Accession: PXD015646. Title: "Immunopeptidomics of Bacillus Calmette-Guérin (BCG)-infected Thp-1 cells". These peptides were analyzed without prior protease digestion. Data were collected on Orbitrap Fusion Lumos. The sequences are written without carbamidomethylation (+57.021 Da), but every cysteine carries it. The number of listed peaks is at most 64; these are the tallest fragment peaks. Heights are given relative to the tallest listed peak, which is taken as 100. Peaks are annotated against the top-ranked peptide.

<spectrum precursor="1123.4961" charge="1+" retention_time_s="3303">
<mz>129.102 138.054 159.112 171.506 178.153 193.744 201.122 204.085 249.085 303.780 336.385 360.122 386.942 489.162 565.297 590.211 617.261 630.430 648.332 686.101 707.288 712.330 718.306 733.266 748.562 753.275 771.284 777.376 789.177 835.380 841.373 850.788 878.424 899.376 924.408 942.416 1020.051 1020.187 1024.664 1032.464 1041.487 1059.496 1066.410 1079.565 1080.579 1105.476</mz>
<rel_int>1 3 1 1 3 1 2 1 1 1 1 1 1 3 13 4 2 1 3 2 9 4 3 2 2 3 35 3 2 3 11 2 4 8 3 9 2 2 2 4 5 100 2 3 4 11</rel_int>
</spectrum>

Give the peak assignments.
771.284 is y6, 899.376 is y7 +K, 565.297 is b5, 712.330 is b6 +M(ox), 841.373 is b7 +E, 942.416 is b8 +T, 707.288 is y6-CH4SO, 753.275 is y6-H2O, 835.380 is y7-CH4SO, 648.332 is b6-CH4SO, 777.376 is b7-CH4SO, 878.424 is b8-CH4SO, 924.408 is b8-H2O, 1059.496 is precursor-CH4SO, 1105.476 is precursor-H2O, 360.122 is int(PDM(ox)), 489.162 is int(PDM(ox)E), 590.211 is int(PDM(ox)ET)

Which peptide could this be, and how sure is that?
(pyro)-QIKPDM(ox)ETY
Est. probability: 99%

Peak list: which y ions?
y6 and y7.